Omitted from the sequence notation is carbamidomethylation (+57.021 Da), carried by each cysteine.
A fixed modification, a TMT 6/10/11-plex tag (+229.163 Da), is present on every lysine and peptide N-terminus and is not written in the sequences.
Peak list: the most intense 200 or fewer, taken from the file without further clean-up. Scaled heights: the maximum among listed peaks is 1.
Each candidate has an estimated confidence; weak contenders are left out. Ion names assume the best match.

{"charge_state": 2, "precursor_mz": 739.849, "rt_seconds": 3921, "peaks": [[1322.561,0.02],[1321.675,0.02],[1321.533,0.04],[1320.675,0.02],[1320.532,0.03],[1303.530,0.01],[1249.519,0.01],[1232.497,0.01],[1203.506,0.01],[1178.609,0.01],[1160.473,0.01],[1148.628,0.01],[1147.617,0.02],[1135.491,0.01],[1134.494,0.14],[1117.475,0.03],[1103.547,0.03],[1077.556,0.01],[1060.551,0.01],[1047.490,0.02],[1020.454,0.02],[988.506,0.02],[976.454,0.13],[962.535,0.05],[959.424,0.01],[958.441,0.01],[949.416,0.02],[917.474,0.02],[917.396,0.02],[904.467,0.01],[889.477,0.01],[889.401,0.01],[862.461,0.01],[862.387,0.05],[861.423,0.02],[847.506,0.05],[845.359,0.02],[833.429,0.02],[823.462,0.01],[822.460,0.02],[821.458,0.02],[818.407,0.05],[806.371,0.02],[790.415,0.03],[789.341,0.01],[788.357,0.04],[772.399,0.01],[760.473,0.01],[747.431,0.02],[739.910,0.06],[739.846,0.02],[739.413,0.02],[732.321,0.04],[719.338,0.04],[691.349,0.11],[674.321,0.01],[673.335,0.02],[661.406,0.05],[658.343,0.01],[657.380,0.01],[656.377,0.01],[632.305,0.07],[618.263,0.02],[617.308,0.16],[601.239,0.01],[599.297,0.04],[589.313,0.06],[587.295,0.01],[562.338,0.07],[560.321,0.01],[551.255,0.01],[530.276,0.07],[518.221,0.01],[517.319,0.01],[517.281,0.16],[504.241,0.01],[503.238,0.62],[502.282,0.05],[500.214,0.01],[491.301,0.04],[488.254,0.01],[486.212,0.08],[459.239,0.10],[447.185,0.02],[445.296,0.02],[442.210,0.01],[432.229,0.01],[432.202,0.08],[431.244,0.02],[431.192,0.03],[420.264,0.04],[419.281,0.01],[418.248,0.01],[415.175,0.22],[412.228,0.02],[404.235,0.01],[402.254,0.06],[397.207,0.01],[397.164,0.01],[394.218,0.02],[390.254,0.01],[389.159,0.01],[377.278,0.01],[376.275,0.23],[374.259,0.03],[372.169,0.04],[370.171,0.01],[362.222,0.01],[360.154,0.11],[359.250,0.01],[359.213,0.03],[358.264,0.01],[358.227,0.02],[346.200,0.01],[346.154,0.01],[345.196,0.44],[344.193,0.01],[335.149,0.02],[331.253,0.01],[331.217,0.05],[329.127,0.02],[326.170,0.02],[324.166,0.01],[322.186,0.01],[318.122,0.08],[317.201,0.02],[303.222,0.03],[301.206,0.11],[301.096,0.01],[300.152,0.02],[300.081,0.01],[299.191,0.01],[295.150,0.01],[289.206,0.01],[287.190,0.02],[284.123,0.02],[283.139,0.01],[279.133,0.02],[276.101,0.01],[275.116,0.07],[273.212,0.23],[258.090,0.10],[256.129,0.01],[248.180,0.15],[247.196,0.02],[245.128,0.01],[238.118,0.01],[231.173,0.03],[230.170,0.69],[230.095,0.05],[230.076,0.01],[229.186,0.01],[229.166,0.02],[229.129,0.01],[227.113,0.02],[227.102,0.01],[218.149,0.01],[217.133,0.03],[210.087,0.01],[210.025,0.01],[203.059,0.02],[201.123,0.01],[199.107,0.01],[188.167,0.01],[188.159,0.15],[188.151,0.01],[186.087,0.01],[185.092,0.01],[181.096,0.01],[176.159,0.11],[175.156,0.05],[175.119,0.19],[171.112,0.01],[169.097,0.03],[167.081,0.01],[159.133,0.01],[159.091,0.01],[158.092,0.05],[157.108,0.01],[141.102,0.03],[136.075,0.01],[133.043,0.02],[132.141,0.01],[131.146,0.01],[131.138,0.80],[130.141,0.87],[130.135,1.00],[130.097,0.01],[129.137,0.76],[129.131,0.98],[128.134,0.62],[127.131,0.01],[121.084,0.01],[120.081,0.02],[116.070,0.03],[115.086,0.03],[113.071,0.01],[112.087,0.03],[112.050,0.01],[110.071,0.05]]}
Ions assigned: 175.119 y1+ +R | 335.149 y2+ +C | 432.202 y3+ +P | 503.238 y4+ +A | 618.263 y5+ +D | 862.387 y7+ +PF | 949.416 y8+ +S | 1020.454 y9+ +A | 1134.494 y10+ +N | 345.196 b1+ +N(+0.98) | 459.239 b2+ +N | 530.276 b3+ +A | 617.308 b4+ +S | 861.423 b6+ +PF | 976.454 b7+ +D | 1047.490 b8+ +A | 157.108 y1-H2O+ | 158.092 y1-NH3+ | 318.122 y2-NH3+ | 415.175 y3-NH3+ | 486.212 y4-NH3+ | 601.239 y5-NH3+ | 845.359 y7-NH3+ | 1117.475 y10-NH3+ | 442.210 b2-NH3+ | 599.297 b4-H2O+ | 958.441 b7-H2O+ | 959.424 b7-NH3+ | 317.201 a1+ | 431.244 a2+ | 502.282 a3+ | 589.313 a4+ | 833.429 a6+ | 739.846 p++ | 141.102 int. AP-CO | 167.081 int. SP-H2O | 169.097 int. AP | 185.092 int. SP | 186.087 int. NA | 217.133 int. PF-CO | 230.095 int. PC-CO | 238.118 int. ASP-H2O | 245.128 int. PF | 256.129 int. ASP | 258.090 int. PC | 284.123 int. DAP | 329.127 int. APC | 360.154 int. PFD | 370.171 int. NASP | 431.192 int. PFDA | 447.185 int. SPFD | 112.087 immonium R-NH3 | 120.081 immonium F | 133.043 immonium C(cam) | 230.170 whole tag | 127.131 reporter ion | 128.134 reporter ion | 129.131 reporter ion | 129.137 reporter ion | 130.135 reporter ion | 130.141 reporter ion | 131.138 reporter ion | 131.146 reporter ion | 132.141 reporter ion iso1 | 231.173 whole tag iso1 | 346.200 b1+ iso1 | 504.241 y4+ iso1 | 1135.491 y10+ iso1
Putative IDs: {"N(+0.98)NASPFDAPCR": "confident, 99%"}
Mods: deamidation on N1 | Monoisotopic mass: 1477.6823 Da | Share of listed intensity explained: 72% | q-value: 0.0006 | Protein match: Transmembrane 9 superfamily member 1 (TM9SF1, O15321) | Observed mass: 1477.683 Da | Order not shown by the fragments: P5-F6

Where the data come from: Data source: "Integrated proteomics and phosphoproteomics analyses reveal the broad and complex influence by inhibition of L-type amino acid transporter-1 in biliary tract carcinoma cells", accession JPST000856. Sample from Homo sapiens. The sample: strain: KKU-100; material: biliary tract cancer cells; extract: whole proteome. Protease: trypsin. Acquisition was done on Q Exactive.